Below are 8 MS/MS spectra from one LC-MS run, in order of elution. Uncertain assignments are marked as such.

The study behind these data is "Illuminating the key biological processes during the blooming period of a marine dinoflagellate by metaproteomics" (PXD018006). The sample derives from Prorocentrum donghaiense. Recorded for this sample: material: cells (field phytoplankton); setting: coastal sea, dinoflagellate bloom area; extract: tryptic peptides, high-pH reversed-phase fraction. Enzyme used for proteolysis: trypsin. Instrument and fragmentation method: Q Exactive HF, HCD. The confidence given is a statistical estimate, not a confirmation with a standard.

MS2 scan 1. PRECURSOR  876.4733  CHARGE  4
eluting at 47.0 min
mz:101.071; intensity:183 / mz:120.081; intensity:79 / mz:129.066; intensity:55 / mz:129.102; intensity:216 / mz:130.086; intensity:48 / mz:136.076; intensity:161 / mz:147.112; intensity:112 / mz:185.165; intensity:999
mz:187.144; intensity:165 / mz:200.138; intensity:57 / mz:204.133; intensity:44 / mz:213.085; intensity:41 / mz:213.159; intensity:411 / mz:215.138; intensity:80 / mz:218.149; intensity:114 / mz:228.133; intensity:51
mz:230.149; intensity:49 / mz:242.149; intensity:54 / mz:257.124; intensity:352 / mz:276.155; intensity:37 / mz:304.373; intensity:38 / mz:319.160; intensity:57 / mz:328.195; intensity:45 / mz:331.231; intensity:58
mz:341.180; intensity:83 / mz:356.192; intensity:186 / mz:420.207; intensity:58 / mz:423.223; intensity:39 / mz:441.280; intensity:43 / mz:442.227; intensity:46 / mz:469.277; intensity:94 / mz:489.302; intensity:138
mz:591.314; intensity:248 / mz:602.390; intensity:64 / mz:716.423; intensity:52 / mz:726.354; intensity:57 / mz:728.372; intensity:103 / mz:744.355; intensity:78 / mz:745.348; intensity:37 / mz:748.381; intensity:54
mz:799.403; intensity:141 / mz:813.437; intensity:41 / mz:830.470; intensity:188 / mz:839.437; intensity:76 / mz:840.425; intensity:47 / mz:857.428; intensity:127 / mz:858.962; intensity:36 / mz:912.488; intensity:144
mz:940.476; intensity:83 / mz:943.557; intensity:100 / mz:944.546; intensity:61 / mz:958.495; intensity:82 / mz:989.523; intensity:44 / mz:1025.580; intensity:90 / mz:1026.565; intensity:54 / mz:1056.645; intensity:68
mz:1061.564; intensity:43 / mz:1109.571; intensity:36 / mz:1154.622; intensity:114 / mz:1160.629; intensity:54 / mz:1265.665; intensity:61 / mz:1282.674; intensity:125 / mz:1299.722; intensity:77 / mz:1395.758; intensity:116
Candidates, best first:
1. IVPDKTNSTITIEDSGIGMTKNELINNLGTIAK with an M+2 precursor	0.85
2. none of these	0.15
Mods: none
Backbone bonds with an ion: 13 of 32
Annotation: y1 147.112, y2 218.149, y3 331.231, y5 489.302, y6 602.390, y7 716.423, y8 830.470, y9 943.557, y10 1056.645, y12 1299.722, y16++ 858.962, y21++ 1109.571, b2 213.159, y1-H2O 129.102, y1-NH3 130.086, y2-H2O 200.138, y8-NH3 813.437, b15-NH3++ 799.403, a2 185.165, int TI-CO 187.144, int PD 213.085, int TI 215.138, int IN 228.133, int KT 230.149, int PDK 341.180, int PDKT 442.227

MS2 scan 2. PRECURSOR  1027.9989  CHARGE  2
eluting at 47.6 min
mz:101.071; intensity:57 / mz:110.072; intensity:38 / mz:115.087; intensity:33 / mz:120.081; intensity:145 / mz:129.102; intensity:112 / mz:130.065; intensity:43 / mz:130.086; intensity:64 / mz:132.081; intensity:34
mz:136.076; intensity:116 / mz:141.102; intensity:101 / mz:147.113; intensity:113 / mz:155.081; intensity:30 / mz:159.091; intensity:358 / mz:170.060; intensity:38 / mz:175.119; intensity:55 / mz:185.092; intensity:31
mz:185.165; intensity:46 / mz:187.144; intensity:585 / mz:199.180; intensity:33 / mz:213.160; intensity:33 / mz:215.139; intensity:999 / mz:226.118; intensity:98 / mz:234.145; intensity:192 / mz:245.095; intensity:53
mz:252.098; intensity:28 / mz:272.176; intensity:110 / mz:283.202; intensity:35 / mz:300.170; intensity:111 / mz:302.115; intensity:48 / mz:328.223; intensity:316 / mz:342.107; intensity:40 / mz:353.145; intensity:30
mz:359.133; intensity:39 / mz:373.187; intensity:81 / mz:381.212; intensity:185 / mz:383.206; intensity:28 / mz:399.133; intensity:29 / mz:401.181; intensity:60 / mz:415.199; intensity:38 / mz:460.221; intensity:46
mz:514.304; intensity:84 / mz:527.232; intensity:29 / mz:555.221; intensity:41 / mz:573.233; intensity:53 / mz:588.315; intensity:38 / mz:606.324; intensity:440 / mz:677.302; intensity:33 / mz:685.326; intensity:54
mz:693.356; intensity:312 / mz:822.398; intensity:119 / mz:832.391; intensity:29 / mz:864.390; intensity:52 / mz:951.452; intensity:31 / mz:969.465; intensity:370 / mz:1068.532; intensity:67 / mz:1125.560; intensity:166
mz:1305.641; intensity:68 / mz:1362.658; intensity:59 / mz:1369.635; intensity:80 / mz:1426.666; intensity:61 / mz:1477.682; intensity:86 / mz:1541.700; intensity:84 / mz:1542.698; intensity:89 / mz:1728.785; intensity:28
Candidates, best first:
1. TIIWN[Deamidated]GPM[Oxidation]GVFESPQFSK	0.90
2. TIIWN[Deamidated]GP[Oxidation]MGVFESPQFSK	0.05
Mods: deamidation on N5 and oxidation on M8
Backbone bonds with an ion: 14 of 17
Annotation for the leading candidate: y1 147.113, y2 234.145, y3 381.212, y5 606.324, y6 693.356, y7 822.398, y8 969.465, y9 1068.532, y10 1125.560, y12 1369.635, y12++ 685.326, y13 1426.666, y14 1541.700, y15++ 864.390, b2 215.139, b3 328.223, b4 514.304, y1-H2O 129.102, y1-NH3 130.086, y5-H2O 588.315, y8-H2O 951.452, y12-CH4SO 1305.641, y15-CH4SO++ 832.391, a2 187.144, int GP 155.081, int SP 185.092, int PQ 226.118, int PM[Oxidation] 245.095, int IW-CO 272.176, int IW 300.170, int WN[Deamidated] 302.115, int WN[Deamidated]G 359.133, int PQF 373.187, int IWN[Deamidated] 415.199, int SPQF 460.221, Imm-Q 101.071, Imm-F 120.081, Imm-W 159.091, y14 13C 1542.698

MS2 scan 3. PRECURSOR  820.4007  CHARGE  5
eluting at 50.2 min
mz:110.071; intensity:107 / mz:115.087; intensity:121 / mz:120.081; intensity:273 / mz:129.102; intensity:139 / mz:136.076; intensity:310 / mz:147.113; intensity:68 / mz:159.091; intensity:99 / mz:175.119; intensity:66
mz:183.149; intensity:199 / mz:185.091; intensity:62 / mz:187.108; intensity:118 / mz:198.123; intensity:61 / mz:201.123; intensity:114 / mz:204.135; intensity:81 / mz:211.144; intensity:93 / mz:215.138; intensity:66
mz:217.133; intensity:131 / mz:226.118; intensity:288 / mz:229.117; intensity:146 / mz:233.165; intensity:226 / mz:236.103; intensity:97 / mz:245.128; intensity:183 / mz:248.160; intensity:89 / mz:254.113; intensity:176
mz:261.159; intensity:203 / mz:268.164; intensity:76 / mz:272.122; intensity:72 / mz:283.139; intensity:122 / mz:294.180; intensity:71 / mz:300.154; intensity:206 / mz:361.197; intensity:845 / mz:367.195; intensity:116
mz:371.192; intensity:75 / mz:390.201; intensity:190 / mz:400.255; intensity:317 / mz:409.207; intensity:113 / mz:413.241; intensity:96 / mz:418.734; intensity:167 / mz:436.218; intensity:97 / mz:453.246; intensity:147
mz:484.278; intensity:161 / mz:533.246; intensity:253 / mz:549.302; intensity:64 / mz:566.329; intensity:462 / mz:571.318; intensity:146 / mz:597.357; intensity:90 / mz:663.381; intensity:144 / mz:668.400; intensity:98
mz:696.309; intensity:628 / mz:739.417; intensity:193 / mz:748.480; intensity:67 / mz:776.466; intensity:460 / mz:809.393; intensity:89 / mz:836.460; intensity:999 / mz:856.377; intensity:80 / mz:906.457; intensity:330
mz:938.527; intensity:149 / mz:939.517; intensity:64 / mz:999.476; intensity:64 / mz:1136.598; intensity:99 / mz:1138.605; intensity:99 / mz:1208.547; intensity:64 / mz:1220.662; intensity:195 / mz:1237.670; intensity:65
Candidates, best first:
1. IPGLNAPIPQGAEYGYHAGGWGKPPVDEFGNPLYGDWR with an M+2 precursor	0.55
2. IPGLNAPIPQGAEYGYHAGGWGKPPVDEFGN[Deamidated]PLYGDWR with an M+1 precursor	0.25
3. none of these	0.20
Annotation for the leading candidate: y1 175.119, y2 361.197, y4 533.246, y5 696.309, y6 809.393, b2 211.144, b3 268.164, b6 566.329, b7 663.381, b8 776.466, b6-NH3 549.302, a2 183.149, int NAP 283.139, int PPV 294.180, int PPVD 409.207, int PGLNA 453.246, Imm-H 110.071, Imm-F 120.081, Imm-Y 136.076, Imm-W 159.091

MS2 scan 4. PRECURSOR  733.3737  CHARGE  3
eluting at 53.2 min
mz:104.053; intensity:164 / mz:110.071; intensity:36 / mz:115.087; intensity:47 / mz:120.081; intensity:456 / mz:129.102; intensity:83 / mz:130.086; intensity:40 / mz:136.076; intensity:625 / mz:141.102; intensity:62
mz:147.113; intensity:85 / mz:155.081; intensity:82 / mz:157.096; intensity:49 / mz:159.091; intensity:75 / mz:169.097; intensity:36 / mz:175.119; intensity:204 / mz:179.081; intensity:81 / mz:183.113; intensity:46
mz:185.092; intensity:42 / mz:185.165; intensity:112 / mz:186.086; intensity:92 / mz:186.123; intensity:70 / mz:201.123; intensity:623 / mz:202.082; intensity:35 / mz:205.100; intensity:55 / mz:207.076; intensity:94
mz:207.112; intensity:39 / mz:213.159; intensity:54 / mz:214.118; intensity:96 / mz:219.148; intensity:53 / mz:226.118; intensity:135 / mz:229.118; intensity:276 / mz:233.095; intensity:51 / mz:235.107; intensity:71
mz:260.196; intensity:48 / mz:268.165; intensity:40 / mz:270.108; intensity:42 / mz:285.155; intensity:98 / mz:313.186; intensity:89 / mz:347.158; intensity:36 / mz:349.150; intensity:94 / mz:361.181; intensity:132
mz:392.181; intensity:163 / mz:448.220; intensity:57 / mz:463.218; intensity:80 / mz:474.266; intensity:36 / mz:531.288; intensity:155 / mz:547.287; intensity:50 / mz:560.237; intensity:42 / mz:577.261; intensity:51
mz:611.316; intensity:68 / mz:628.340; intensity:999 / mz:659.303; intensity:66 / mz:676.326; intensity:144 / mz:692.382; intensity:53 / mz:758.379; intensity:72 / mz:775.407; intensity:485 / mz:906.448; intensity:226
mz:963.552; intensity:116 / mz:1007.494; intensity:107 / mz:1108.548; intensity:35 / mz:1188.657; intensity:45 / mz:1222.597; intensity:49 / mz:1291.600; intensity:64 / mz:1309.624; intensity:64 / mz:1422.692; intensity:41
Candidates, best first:
1. DLYANVVLSGGTTMFPGIGER with an M+1 precursor	0.99
Mods: none
Backbone bonds with an ion: 16 of 20
Annotation: y1 175.119, y3 361.181, y4 474.266, y5 531.288, y6 628.340, y8 906.448, y9 1007.494, y10 1108.548, y12 1222.597, y13 1309.624, b2 229.118, b3 392.181, b4 463.218, b5 577.261, b6 676.326, b14 1422.692, y6-NH3 611.316, y13-H2O 1291.600, b5-NH3 560.237, b6-NH3 659.303, a2 201.123, int PG 155.081, int VL-CO 185.165, int AN 186.086, int NV-CO 186.123, int SGG 202.082, int TM-CO 205.100, int YA-CO 207.112, int VL 213.159, int NV 214.118, int TM 233.095, int YA 235.107, int PGI 268.165, int ANV 285.155, int NVV 313.186, int YAN 349.150, int YANV 448.220, Imm-M 104.053, Imm-F 120.081, Imm-Y 136.076

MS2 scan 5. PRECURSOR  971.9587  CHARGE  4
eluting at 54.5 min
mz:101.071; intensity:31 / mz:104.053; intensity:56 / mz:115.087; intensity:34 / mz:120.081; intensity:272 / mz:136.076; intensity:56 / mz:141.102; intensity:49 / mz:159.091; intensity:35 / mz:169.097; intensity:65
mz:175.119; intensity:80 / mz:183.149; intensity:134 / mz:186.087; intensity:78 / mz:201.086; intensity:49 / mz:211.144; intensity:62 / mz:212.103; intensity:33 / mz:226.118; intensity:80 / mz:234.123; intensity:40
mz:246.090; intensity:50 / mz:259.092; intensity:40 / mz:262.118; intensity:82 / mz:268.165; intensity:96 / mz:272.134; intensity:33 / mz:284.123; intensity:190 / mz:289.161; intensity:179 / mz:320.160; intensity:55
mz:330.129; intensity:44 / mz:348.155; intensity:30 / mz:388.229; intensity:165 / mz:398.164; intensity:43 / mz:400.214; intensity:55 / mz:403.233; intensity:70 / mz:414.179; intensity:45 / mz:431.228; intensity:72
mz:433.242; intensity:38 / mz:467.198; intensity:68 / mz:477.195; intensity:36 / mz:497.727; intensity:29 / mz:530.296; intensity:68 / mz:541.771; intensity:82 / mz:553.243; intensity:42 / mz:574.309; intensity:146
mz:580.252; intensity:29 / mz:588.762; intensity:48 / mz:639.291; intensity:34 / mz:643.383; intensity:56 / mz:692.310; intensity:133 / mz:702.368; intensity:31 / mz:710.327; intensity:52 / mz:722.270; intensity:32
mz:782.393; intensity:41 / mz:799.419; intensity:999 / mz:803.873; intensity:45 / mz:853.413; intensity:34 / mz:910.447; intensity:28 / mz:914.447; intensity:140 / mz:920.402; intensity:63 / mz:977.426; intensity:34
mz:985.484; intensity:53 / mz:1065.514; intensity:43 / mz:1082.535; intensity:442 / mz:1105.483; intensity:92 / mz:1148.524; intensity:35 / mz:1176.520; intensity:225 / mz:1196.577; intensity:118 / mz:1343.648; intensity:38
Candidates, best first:
1. ANSGHPGAPMGQAPIGYVLFAEEMNFNPADPQWVNR with an M+2 precursor	0.90
2. ANSGHPGAPMGQAPIGYVLFAEEMN[Deamidated]FNPADPQWVNR with an M+1 precursor	0.10
Mods: none
Backbone bonds with an ion: 20 of 35
Annotation for the leading candidate: y1 175.119, y2 289.161, y3 388.229, y4 574.309, y5 702.368, y6 799.419, y6++ 400.214, y7 914.447, y8 985.484, y9 1082.535, y9++ 541.771, y10 1196.577, y11 1343.648, b2 186.087, b5 467.198, b8 692.310, b10 920.402, b11 977.426, b12 1105.483, b12++ 553.243, b13 1176.520, b13++ 588.762, b17++ 803.873, b18++ 853.413, y2-NH3 272.134, y6-NH3 782.393, y9-NH3 1065.514, b13-NH3++ 580.252, a13 1148.524, int AP-CO 141.102, int AP 169.097, int PI-CO 183.149, int AE 201.086, int PI 211.144, int NP 212.103, int PQ 226.118, int NF-CO 234.123, int MN 246.090, int EE 259.092, int NF 262.118, int PIG 268.165, int PAD 284.123, int GYV 320.160, int AEE 330.129, int FAE 348.155, int NPAD 398.164, int PMGQ 414.179, int PIGY 431.228, int IGYV 433.242, int FAEE 477.195, int PIGYV 530.296, int PIGYVL 643.383, Imm-Q 101.071, Imm-M 104.053, Imm-F 120.081, Imm-Y 136.076, Imm-W 159.091

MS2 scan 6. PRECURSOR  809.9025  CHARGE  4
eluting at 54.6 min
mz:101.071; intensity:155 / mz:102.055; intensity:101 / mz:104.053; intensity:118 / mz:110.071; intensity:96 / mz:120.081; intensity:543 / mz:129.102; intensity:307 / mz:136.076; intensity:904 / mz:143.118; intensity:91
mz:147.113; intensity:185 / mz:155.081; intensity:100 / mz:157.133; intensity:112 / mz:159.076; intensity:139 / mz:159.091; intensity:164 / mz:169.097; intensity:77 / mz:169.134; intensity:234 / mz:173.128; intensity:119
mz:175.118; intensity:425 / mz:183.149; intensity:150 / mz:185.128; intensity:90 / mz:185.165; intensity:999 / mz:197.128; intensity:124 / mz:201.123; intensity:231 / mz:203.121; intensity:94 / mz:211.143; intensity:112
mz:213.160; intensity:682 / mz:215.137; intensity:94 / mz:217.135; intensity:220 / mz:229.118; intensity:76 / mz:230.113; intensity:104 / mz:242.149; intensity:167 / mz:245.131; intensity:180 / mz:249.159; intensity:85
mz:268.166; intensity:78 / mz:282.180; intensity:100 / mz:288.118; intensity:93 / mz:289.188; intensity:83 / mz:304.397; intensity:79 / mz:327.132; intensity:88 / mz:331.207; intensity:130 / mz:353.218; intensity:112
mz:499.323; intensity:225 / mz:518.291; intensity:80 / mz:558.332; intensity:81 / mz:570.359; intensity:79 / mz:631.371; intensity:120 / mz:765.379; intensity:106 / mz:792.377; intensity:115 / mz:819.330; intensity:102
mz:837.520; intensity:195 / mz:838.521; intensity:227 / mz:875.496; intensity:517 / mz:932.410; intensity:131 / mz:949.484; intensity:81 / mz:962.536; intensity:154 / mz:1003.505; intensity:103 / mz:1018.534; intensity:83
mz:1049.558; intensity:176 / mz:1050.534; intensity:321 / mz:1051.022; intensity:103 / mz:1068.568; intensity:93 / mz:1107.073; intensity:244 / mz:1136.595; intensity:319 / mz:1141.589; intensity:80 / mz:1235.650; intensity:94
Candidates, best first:
1. M[Oxidation]KEGQNDIYYITGESIAAVSSSPFLETLR with an M+1 precursor	0.90
Mods: oxidation on M1
Backbone bonds with an ion: 10 of 28
Annotation: y1 175.118, y4 518.291, y5 631.371, y7 875.496, y8 962.536, y9 1049.558, y10 1136.595, y11 1235.650, b7 819.330, b8 932.410, int AAV 242.149, int TGE 288.118, Imm-Q 101.071, Imm-E 102.055, Imm-M 104.053, Imm-F 120.081, Imm-Y 136.076

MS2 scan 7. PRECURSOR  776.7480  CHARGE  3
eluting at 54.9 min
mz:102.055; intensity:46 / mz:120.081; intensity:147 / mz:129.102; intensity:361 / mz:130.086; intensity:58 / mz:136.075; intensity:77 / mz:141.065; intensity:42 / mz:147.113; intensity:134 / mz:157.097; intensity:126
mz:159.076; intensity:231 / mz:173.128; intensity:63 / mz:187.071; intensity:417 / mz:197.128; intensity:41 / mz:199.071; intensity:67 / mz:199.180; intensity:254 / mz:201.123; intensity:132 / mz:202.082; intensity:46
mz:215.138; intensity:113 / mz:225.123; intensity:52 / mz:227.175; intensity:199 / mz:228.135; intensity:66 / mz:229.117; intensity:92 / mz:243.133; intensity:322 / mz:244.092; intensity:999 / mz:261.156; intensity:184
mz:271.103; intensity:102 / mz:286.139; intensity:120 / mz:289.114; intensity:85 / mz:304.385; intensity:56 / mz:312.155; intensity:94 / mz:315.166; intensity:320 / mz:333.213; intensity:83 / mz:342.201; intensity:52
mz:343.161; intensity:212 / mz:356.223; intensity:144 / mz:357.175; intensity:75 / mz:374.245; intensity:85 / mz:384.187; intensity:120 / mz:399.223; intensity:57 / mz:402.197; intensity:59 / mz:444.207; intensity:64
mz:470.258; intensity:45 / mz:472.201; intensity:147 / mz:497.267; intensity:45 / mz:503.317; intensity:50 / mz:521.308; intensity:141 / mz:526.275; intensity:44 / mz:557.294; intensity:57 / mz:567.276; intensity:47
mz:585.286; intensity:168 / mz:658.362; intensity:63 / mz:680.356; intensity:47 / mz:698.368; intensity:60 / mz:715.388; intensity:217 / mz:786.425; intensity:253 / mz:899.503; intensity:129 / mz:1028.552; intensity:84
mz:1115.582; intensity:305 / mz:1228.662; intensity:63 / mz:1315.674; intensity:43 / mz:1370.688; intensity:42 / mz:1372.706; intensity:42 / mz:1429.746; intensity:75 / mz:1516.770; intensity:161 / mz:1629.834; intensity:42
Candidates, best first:
1. DAGVELIISGGSISEIAGHFLNK with an M+1 precursor	0.99
Mods: none
Backbone bonds with an ion: 19 of 22
Annotation: y1 147.113, y2 261.156, y4 521.308, y5 658.362, y6 715.388, y7 786.425, y8 899.503, y9 1028.552, y10 1115.582, y11 1228.662, y13 1372.706, y14 1429.746, y15 1516.770, b2 187.071, b3 244.092, b4 343.161, b5 472.201, b6 585.286, b7 698.368, y1-H2O 129.102, y1-NH3 130.086, b6-H2O 567.276, b7-H2O 680.356, a2 159.076, a4 315.166, a5 444.207, a6 557.294, int GV 157.097, int IS-CO 173.128, int LI-CO 199.180, int IS 201.123, int SGG 202.082, int EL-CO 215.138, int EL-H2O 225.123, int LI 227.175, int LN 228.135, int VE 229.117, int EL 243.133, int GVE 286.139, int SGGS 289.114, int VEL 342.201, int AGVE 357.175, int GVEL 399.223, Imm-E 102.055, Imm-F 120.081

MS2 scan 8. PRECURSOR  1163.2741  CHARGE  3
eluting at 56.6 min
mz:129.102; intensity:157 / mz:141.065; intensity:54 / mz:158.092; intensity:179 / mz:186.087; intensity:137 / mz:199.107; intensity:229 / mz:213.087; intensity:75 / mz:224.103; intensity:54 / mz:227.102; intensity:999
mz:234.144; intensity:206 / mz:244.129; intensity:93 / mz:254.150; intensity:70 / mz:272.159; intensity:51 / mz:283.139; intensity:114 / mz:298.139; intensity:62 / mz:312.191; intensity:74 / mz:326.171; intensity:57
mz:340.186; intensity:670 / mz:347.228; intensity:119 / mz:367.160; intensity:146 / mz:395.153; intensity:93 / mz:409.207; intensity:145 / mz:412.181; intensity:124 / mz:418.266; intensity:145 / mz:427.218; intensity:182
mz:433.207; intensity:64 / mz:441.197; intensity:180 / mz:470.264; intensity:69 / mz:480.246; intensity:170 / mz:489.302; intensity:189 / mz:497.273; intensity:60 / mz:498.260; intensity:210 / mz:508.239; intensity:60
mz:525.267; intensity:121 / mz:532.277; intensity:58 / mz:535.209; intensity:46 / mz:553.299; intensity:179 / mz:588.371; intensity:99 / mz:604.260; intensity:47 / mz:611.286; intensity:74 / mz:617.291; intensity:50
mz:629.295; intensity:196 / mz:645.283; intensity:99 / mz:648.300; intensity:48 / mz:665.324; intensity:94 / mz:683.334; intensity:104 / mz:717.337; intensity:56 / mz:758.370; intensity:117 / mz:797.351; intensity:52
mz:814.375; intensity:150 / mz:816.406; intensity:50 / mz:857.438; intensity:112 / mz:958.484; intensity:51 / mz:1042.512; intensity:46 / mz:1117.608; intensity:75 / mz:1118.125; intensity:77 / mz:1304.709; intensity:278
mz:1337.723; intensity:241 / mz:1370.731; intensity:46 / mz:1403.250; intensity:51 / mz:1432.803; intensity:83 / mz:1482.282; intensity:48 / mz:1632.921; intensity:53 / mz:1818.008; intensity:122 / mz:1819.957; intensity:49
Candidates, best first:
1. NAPELSAMPDIDGFLVGGASLKPEFVEIVAAISK with an M+2 precursor	0.90
Mods: none
Backbone bonds with an ion: 11 of 33
Annotation: y2 234.144, y3 347.228, y4 418.266, y5 489.302, y6 588.371, b2 186.087, b3 283.139, b4 412.181, b5 525.267, b7 683.334, b8 814.375, y1-H2O 129.102, b4-NH3 395.153, b5-NH3 508.239, b7-H2O 665.324, b8-NH3 797.351, a2 158.092, a5 497.273, int LSA-H2O 254.150, int LSA 272.159, int APE 298.139, int PDI 326.171, int PEL 340.186, int PELS 427.218, int IDGF 433.207, int PDID 441.197, int PELSAM 629.295, int PDIDGF 645.283